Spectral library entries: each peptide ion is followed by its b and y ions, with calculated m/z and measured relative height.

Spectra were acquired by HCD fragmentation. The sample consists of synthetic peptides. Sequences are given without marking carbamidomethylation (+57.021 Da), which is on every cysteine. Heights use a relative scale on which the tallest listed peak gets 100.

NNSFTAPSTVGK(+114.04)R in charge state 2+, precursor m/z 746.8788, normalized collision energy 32
175.119 5 y1
229.093 17 b2
316.125 13 b3
429.743 5 y7 2+
474.278 6 y3
573.347 2 y4
674.394 2 y5
761.426 5 y6
858.479 100 y7
929.516 30 y8
1030.564 44 y9
1177.632 17 y10
1264.664 9 y11

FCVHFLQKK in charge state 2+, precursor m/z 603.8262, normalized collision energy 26
147.113 45 y1
275.208 26 y2
308.106 75 b2
400.742 11 y6 2+
403.266 13 y3
407.175 20 b3
450.277 28 y7 2+
516.350 23 y4
530.292 46 y8 2+
544.234 31 b4
663.419 47 y5
691.302 20 b5
800.478 100 y6
804.386 27 b6
899.546 66 y7
932.445 54 b7
1060.540 35 b8

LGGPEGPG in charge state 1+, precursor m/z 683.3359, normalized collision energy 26
173.092 3 y2
230.114 4 y3
325.187 3 b4
454.230 45 b5
456.209 32 y5
511.251 100 b6
513.230 51 y6
570.252 9 y7
608.304 8 b7

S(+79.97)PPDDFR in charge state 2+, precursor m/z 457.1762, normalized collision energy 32
175.119 11 y1
322.187 64 y2
325.151 12 y5 2+
373.677 20 y6 2+
437.214 14 y3
552.241 22 y4
649.294 100 y5
746.347 2 y6

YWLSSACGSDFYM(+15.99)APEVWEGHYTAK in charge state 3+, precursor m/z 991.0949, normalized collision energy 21
147.113 3 y1
218.150 2 y2
319.198 2 y3
350.150 100 b2
463.234 35 b3
482.261 3 y4
496.235 5 y8 2+
545.769 2 y9 2+
550.266 11 b4
637.298 4 b5
658.817 18 y11 2+
676.341 5 y6
694.336 8 y12 2+
708.335 9 b6
767.853 2 y13 2+
805.384 4 y7
849.385 4 y14 2+
868.366 6 b7
922.919 4 y15 2+
980.433 6 y16 2+
1012.419 2 b9
1023.949 4 y17 2+
1052.459 19 y18 2+
1090.532 2 y9
1127.446 2 b10
1132.475 30 y19 2+
1167.993 23 y20 2+
1211.509 27 y21 2+
1255.025 57 y22 2+
1311.567 47 y23 2+
1316.627 14 y11
1387.664 3 y12
1655.651 3 b14